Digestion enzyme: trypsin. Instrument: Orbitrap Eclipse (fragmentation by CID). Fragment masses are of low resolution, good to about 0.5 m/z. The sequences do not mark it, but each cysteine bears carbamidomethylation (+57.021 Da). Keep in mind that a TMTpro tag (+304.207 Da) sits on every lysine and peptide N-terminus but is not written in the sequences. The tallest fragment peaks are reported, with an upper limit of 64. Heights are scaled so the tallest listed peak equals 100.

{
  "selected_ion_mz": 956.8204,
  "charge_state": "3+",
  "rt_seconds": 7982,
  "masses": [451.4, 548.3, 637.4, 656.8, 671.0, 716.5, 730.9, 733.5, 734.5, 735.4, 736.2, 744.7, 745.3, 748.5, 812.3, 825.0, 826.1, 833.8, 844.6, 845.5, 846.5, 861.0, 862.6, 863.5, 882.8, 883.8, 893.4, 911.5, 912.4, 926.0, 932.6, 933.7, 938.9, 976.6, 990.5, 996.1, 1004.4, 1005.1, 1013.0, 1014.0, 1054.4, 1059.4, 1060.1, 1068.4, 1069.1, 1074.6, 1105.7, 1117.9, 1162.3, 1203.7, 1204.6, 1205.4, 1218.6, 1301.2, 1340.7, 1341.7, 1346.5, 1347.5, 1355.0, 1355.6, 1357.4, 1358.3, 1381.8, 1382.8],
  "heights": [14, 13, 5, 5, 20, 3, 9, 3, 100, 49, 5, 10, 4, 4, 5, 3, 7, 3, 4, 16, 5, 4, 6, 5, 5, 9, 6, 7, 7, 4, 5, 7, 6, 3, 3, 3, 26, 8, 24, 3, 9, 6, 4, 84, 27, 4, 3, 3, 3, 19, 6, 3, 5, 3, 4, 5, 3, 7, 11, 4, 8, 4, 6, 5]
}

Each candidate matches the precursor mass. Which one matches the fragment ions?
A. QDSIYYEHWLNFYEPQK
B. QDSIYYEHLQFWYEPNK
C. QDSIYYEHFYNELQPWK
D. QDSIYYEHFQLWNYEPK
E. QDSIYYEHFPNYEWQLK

Answer C: QDSIYYEHFYNELQPWK.

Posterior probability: 99%
Annotation:
* 734.5 = y3
* 1068.4 = b14 2+
* 735.4 = y3 iso1
* 1004.4 = b13 2+
* 671.0 = b8 2+
* 1203.7 = b7
* 845.5 = y4-NH3
* 451.4 = y1
* 548.3 = b2
* 744.7 = b9 2+
* 826.1 = b10 2+
* 911.5 = b5
* 1204.6 = b7 iso1
* 1381.8 = y8
* 862.6 = y4
* 1382.8 = y8 iso1
* 846.5 = y4-NH3 iso1
* 637.4 = y2
* 1340.7 = b8
* 748.5 = b4
* 1074.6 = b6
* 716.5 = y3-H2O